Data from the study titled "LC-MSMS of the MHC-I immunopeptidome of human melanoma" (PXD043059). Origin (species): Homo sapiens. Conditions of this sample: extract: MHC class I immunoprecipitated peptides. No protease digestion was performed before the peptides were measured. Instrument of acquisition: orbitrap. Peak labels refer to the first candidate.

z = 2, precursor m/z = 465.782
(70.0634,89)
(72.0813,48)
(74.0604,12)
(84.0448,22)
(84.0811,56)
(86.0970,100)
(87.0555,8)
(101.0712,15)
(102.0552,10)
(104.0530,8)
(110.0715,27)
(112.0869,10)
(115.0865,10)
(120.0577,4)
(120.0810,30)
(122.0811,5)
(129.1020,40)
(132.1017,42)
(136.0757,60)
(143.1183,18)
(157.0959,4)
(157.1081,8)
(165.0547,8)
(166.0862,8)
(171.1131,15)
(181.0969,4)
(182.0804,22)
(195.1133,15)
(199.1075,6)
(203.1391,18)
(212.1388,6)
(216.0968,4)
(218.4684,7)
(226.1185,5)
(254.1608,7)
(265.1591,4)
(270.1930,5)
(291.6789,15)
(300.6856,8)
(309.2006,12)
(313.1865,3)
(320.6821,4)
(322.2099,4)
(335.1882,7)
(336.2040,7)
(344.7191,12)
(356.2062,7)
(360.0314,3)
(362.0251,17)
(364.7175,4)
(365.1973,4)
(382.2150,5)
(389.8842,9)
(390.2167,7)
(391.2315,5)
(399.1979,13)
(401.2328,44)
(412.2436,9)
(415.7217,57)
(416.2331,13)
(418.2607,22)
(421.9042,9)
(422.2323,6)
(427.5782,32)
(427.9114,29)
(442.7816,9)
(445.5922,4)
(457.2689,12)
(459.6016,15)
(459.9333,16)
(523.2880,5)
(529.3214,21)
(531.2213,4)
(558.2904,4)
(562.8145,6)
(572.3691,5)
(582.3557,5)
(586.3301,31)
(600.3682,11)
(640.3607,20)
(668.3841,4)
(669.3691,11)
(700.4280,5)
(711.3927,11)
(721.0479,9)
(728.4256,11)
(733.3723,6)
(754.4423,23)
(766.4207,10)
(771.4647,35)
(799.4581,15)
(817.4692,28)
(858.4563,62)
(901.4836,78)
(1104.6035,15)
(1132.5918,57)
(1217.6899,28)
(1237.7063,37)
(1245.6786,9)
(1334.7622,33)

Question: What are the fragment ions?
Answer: 132.1017 -> y1, 203.1391 -> y2, 270.1930 -> b2, 401.2328 -> b3, 529.3214 -> b4, 600.3682 -> b5, 300.6856 -> b5++, 728.4256 -> b6, 364.7175 -> b6++, 799.4581 -> b7, 313.1865 -> y3-H2O, 582.3557 -> b5-H2O, 291.6789 -> b5-H2O++, 711.3927 -> b6-NH3, 356.2062 -> b6-NH3++, 391.2315 -> b7-H2O++, 572.3691 -> a5, 700.4280 -> a6, 771.4647 -> a7, 457.2689 -> p-NH3++, 84.0448 -> imm. Q-NH3, 84.0811 -> imm. K-NH3, 86.0970 -> imm. L/I, 101.0712 -> imm. Q, 104.0530 -> imm. M, 112.0869 -> imm. R-NH3

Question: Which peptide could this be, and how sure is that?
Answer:
* RIMKAQAL, probability 0.98

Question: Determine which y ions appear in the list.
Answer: y1 and y2.

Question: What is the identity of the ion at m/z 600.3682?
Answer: The annotation at m/z 600.3682 is b5, which stands for the first 5 residues (RIMKA), charge 1+.